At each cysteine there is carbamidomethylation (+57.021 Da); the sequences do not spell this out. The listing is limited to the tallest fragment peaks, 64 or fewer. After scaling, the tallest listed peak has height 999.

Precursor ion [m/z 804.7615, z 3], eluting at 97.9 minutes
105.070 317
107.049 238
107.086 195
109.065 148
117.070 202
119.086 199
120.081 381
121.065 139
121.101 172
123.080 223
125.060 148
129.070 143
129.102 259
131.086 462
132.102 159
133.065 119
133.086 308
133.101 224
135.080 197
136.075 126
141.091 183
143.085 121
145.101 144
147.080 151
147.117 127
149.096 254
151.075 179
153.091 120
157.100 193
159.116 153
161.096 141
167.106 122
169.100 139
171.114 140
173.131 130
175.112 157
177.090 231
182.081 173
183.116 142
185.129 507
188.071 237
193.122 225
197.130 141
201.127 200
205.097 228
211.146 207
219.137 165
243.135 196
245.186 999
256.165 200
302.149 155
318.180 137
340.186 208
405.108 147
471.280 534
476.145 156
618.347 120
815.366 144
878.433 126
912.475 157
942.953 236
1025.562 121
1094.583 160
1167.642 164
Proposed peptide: IAAPSGSAADKVVIEACDELGIIL
Conf.: 0.90
Could also be: n/a
Chemical formula: C105H178N26O36S
Precursor mass error: +0.4 ppm
Bond coverage: 7 of 23
Source protein: Bifunctional purine biosynthesis protein ATIC (ATIC, P31939)
Position in protein: 559-582
Protein's organism: Homo sapiens
Precursor neutral mass: 2411.263 Da
Residues whose order the peaks leave open: I1-A2, P4-V13, I14-D18, L20-I22
Peak annotations: 132.102 is y1; 185.129 is b2; 245.186 is y2; 256.165 is b3; 878.433 is b18^2; 942.953 is b19^2; 1167.642 is b13

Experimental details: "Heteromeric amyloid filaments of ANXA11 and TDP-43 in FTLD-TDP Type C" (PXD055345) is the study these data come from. Taxonomy: Homo sapiens. Experimental condition: material: prefrontal cortex, sarkosyl-insoluble filament extract; clinical group: FTLD-TDP type C; extract: sarkosyl-insoluble, chymotrypsin digest; fraction: 4. The proteins underwent chymotrypsin digestion. Run on Q Exactive Plus, fragmented with HCD.